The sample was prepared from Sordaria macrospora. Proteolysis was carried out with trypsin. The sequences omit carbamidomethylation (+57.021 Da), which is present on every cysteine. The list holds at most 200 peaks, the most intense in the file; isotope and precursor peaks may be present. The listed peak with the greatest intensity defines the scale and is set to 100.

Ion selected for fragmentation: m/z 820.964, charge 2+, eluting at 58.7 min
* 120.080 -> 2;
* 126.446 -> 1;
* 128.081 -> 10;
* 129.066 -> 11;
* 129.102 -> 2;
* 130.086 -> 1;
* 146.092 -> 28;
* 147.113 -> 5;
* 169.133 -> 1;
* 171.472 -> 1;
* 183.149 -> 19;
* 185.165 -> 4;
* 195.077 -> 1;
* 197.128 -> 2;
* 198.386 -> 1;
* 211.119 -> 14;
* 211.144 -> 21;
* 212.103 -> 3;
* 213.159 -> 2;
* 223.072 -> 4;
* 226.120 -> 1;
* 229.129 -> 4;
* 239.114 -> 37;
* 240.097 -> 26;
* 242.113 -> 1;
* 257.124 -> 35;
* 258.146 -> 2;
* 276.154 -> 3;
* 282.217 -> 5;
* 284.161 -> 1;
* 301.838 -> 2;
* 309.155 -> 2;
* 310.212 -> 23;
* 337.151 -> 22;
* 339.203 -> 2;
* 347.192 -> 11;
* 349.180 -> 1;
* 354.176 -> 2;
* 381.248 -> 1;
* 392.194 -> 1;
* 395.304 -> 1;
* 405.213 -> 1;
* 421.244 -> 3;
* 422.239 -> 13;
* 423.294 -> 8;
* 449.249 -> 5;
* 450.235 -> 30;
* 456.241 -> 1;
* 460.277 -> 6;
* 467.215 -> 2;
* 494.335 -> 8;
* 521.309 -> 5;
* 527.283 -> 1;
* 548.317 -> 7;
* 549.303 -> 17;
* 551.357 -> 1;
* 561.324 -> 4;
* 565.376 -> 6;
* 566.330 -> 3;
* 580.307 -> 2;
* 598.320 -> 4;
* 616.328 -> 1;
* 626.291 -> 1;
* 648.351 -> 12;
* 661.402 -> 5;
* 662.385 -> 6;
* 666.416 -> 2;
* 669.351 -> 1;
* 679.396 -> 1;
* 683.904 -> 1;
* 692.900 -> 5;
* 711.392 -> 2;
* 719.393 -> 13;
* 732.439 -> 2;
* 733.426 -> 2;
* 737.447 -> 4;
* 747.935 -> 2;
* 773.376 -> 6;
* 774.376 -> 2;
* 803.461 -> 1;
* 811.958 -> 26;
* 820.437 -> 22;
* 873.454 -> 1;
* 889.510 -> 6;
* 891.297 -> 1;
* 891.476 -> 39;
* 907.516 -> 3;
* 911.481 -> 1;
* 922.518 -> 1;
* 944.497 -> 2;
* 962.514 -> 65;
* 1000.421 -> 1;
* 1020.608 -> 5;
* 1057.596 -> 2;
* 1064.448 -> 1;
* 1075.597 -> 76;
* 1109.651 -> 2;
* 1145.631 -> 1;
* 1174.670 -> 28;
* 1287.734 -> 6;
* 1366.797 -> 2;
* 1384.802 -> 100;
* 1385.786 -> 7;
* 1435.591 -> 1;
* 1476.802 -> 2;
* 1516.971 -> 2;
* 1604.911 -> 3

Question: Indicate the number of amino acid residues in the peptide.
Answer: It has 16 residues.

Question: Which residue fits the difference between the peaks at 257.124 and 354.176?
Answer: The gap amounts to 97.052; the matching residue is proline (P) at residue mass 97.053.

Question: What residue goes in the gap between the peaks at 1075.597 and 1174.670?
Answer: A difference of 99.073 is observed; it matches valine (V), residue mass 99.068.

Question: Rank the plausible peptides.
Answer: QQPLVLAATASTIAEK (0.99)

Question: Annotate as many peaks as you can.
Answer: y(14) 1384.80, y(11) 1075.60, y(10) 962.51, y(9) 891.48, b(2)-H2O 239.11, b(2) 257.12, b(4)-NH3 450.24, y(12) 1174.67, parent-H2O^2 811.96, b(2)-NH3 240.10, internal PLV 310.21, b(3)-NH3 337.15, internal PL 211.14, internal PL-CO 183.15, b(5)-NH3 549.30, y(7) 719.39, y(6) 648.35, y(3) 347.19, internal PLVLA 494.34, internal PLVL 423.29, b(5)-H2O 548.32, y(4) 460.28, b(6)-NH3 662.39, b(4)-H2O 449.25, b(6)-H2O 661.40, y(14)^2 692.90, y(1) 147.11, y(5) 561.32, a(2) 229.13, internal LV-CO 185.17, b(5) 566.33, y(2) 276.15, internal LV 213.16, y(14)-H2O 1366.80, y(10)-H2O 944.50, internal QPL 339.20, b(15)-H2O 1476.80, y(11)-H2O 1057.60, b(3) 354.18, y(1)-H2O 129.10, y(2)-H2O 258.15, y(15)-H2O^2 747.94, b(7)-NH3 733.43, b(7)-H2O 732.44, internal QP 226.12, y(14)-H2O^2 683.90, y(1)-NH3 130.09